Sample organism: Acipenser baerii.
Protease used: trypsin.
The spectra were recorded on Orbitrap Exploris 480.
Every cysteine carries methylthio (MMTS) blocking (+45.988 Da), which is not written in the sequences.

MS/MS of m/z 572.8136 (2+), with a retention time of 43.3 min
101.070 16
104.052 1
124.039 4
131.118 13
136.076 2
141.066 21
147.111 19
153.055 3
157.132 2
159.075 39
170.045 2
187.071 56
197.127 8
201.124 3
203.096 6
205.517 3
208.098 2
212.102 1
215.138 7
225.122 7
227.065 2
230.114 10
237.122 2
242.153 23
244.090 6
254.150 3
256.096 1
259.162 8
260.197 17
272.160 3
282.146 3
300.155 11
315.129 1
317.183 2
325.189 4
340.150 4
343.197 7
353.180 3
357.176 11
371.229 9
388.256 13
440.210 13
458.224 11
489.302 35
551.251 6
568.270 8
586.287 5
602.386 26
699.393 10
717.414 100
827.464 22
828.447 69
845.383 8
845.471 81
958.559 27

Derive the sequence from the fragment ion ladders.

From precursor m/z 572.8136 and charge 2+, the neutral mass comes to 1143.613 Da.

y ions: C-terminus first, starting mass water plus a proton (19.018):
y1 147.111: +128.093 = K
y2 260.197: +113.086 = L/I
y3 388.256: +128.059 = Q
y4 489.302: +101.046 = T
y5 602.386: +113.084 = L/I
y6 717.414: +115.028 = D
y7 845.471: +128.057 = Q
y8 958.559: +113.088 = L/I
Gap between the last y ion and the whole peptide (MH+): 186.06 = a gap that may be W, or A + D, or E + G (this step gives no order)

b ions: N-terminus first, starting mass one proton (1.007):
b 187.071: +186.064 = a gap that may be W, or A + D, or E + G (this step gives no order)
b 300.155: +113.084 = L/I

These singly charged ions give only part of the sequence: (186.064 Da)LQDLTQLK. Mass does not tell L from I, so L stands for either.

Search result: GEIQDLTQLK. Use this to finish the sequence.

Gap 186.064 -> GE (186.064)
Its calculated mass is 1143.614 Da, and the precursor gives 1143.613.

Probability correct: 99%
Matched peaks: 101.070: immonium Q, 147.111: y1, 159.075: a2, 187.071: b2, 197.127: int. LT-H2O, 212.102: int. TQ-H2O, 215.138: int. LT, 230.114: int. TQ, 260.197: y2, 272.160: a3, 282.146: b3-H2O, 300.155: b3, 325.189: int. LTQ-H2O, 343.197: int. LTQ, 357.176: int. IQD, 371.229: y3-NH3, 388.256: y3, 458.224: int. QDLT, 489.302: y4, 602.386: y5, 717.414: y6, 827.464: y7-H2O, 828.447: y7-NH3, 845.471: y7, 958.559: y8